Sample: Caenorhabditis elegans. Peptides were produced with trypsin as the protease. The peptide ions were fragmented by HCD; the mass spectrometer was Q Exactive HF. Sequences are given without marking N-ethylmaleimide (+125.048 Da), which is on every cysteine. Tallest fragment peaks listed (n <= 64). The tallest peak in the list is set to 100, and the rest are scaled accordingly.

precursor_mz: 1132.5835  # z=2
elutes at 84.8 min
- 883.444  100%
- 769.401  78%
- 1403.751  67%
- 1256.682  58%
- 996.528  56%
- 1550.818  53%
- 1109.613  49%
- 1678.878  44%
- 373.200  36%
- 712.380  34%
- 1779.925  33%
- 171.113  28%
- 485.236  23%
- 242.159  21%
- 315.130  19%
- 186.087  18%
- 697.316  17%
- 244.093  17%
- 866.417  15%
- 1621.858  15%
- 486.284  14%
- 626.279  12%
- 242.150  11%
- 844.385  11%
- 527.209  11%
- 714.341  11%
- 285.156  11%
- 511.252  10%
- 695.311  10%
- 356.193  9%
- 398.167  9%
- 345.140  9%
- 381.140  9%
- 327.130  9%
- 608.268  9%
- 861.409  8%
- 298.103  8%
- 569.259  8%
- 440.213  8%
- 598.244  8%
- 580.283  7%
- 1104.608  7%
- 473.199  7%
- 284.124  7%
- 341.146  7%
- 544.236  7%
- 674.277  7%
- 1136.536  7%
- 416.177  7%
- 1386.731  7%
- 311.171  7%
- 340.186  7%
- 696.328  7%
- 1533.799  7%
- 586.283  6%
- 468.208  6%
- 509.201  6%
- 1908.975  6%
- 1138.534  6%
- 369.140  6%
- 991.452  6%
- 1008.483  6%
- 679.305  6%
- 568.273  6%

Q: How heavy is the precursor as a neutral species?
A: 2263.152 Da = 2 × (m/z − 1.00728).

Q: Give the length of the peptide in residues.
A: Residue count: 21.

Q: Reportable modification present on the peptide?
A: Yes, the following: a heavy SILAC label on K21.

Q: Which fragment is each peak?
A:
| m/z | ion |
|---|---|
| 242.159 | y(2)+ |
| 373.200 | y(3)+ |
| 486.284 | y(4)+ |
| 712.380 | y(6)+ |
| 769.401 | y(7)+ |
| 883.444 | y(8)+ |
| 996.528 | y(9)+ |
| 1109.613 | y(10)+ |
| 1256.682 | y(11)+ |
| 1403.751 | y(12)+ |
| 1550.818 | y(13)+ |
| 1621.858 | y(14)+ |
| 1678.878 | y(15)+ |
| 1779.925 | y(16)+ |
| 1908.975 | y(17)+ |
| 171.113 | b(2)+ |
| 242.150 | b(3)+ |
| 356.193 | b(4)+ |
| 485.236 | b(5)+ |
| 586.283 | b(6)+ |
| 714.341 | b(8)+ |
| 861.409 | b(9)+ |
| 1008.483 | b(10)+ |
| 866.417 | y(8)-NH3+ |
| 1386.731 | y(12)-NH3+ |
| 1533.799 | y(13)-NH3+ |
| 468.208 | b(5)-NH3+ |
| 568.273 | b(6)-H2O+ |
| 569.259 | b(6)-NH3+ |
| 626.279 | b(7)-NH3+ |
| 696.328 | b(8)-H2O+ |
| 697.316 | b(8)-NH3+ |
| 844.385 | b(9)-NH3+ |
| 991.452 | b(10)-NH3+ |
| 186.087 | int(AN) |
| 244.093 | int(NE) |
| 284.124 | int(GPE) |
| 285.156 | int(VAN) |
| 315.130 | int(ANE) |
| 327.130 | int(NET-H2O) |
| 340.186 | int(PEI) |
| 345.140 | int(NET) |
| 398.167 | int(NGPE) |
| 416.177 | int(ANET) |

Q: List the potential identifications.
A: AVANETGAFFFLINGPEIMSK[Label:13C(6)15N(2)] (near certain, 99%)

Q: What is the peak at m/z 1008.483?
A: m/z 1008.483: b(10)+, the first 10 residues (AVANETGAFF), charge 1+.

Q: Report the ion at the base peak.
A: That's y(8)+ at m/z 883.444, in other words the last 8 residues (NGPEIMSK), charge 1+.